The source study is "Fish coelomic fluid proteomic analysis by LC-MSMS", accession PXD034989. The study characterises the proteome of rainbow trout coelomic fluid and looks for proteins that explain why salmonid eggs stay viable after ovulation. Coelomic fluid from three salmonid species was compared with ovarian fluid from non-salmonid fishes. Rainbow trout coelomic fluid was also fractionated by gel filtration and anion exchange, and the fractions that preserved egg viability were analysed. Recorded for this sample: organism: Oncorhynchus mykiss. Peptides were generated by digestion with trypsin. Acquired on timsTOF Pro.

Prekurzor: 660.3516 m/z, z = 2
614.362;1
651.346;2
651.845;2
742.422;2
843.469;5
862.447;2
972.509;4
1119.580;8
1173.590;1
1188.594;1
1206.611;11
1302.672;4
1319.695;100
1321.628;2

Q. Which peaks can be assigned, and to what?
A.
1319.695  precursor
1206.611  y10
1119.580  y9
843.469  y7
972.509  y8
862.447  b7
742.422  y6
651.845  precursor-H2O²⁺ 13C
651.346  precursor-H2O²⁺
1173.590  b10
1188.594  y10-H2O
614.362  y5

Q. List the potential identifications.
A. ISFETQRPVDK, almost certain, 99%

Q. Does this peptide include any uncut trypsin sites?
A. No, none.